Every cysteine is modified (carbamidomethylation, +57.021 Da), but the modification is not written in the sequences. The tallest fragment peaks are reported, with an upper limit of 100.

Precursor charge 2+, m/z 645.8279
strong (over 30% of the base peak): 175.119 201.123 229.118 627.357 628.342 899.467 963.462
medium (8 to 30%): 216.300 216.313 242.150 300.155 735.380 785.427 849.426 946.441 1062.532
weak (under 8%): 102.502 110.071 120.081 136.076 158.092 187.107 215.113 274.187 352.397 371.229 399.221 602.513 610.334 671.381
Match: DLVNNSM(+15.99)NLVR [very high, 99%]
PTMs: oxidation on M7
Elemental formula: C52H91N17O19S
Monoisotopic mass: 1289.6398 Da
Precursor mass error: +1.1 ppm
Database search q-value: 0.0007
From protein: Heat shock protein HslVU, ATPase subunit HslU (hslU, B9L5M3)
Precursor neutral mass: 1289.641 Da
Matched peaks: 158.09 y1-NH3, 175.12 y1, 201.12 a2, 229.12 b2, 274.19 y2, 671.38 y6-CH4SO, 735.38 y6, 785.43 y7-CH4SO, 849.43 y7, 899.47 y8-CH4SO, 946.44 y8-NH3, 963.46 y8, 1062.53 y9

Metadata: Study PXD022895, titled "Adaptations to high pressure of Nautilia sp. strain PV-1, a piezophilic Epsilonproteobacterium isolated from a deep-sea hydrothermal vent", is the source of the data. Species: Nautilia sp. PV-1. Recorded for this sample: strain: PV-1; material: cells; genome: NZ_CP026530. The digest was prepared with trypsin. The measurements were made on Q Exactive HF.